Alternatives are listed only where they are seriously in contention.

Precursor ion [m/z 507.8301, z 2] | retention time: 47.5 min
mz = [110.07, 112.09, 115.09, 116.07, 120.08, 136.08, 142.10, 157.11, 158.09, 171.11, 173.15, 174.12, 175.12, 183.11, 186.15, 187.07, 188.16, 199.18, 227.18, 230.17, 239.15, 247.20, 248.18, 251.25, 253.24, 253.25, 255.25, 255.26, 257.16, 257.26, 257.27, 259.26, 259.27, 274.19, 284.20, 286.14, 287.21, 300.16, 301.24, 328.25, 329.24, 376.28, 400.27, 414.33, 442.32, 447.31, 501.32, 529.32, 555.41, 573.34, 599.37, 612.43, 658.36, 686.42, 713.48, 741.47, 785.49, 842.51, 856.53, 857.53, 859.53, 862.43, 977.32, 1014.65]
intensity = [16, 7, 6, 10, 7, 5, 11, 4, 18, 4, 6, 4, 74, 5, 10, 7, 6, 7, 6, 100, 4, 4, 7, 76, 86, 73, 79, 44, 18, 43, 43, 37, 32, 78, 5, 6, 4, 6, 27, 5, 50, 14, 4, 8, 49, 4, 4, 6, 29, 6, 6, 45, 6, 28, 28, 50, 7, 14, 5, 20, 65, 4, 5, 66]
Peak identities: y1 +R = 175.12 | y2 +V = 274.19 | y5 +LGE = 573.34 | y6 +L = 686.42 | b1 +(tmt)-V = 329.24 | b2 +L = 442.32 | b3 +L = 555.41 | b4 +G = 612.43 | b5 +E = 741.47 | y1-H2O = 157.11 | y1-NH3 = 158.09 | y2-NH3 = 257.16 | a1 = 301.24 | a2 = 414.33 | a5 = 713.48 | parent = 1014.65 | internal-LLG = 284.20 | internal-GEV = 286.14 | internal-LGE = 300.16 | R-NH3 immonium = 112.09 | whole tag = 230.17
Candidate: (tmt)-VLLGEVR
Estimated confidence: 98%
Precursor mass error: +2.0 ppm
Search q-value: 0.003
Protein match: phosphoenolpyruvate carboxylase (KIW84_044165, A0A9D5ASN8)
Observed mass: 1013.646 Da
Order not shown by the fragments: none

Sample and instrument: Sampled organism(s): Lathyrus oleraceus subsp. oleraceus. Conditions of this sample: material: seed protein isolate. The digesting enzyme was trypsin. Spectrometer: Q Exactive.